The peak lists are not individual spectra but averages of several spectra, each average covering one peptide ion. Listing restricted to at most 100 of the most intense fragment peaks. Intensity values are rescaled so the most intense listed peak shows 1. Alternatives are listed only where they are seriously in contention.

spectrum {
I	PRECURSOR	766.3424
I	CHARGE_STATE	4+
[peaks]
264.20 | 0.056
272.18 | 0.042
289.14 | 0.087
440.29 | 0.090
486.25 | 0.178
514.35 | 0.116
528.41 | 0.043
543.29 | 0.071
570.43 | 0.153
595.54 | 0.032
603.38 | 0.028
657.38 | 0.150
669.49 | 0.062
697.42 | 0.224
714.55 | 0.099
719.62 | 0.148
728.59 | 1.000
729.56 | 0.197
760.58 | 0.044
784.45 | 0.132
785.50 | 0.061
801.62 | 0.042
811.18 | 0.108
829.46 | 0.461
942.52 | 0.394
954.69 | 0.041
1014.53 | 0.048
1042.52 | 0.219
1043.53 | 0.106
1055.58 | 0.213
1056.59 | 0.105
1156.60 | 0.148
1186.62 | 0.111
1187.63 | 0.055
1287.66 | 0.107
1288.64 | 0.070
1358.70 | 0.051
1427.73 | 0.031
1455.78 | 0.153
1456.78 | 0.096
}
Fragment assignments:
728.59 y13++
829.46 y7+
942.52 y8+
697.42 b5+
1042.52 b9+
1055.58 y9+
486.25 y13+++
1455.78 y13+
657.38 y5+
1156.60 b10+
719.62 y13-H2O++
784.45 b6+
1186.62 y10+
1287.66 y11+
1043.53 b9+ iso1
1056.59 y9+ iso1
1456.78 y13+ iso1
440.29 b3+
669.49 a5+
785.50 b6+ iso1
1187.63 y10+ iso1
1358.70 y12+
1014.53 a9+
760.58 y20+++
528.41 y9++
272.18 y2-H2O+
1427.73 b12-NH3+
Best hit: RPWEQSSGNNC[+57.0215]QYPATMLLTADHDDR
Probability correct: 99%
Mods: carbamidomethylation on C11
Share of listed intensity explained: 80%
Order taken from the database: R1-W3, E4-Q5, S7-N9, C11-Y13, T20-A21, D22-R26

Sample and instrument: The sample was taken from Zea mays. MS/MS fragmentation: HCD. Low-resolution MS/MS; allow 0.5 m/z on fragment masses.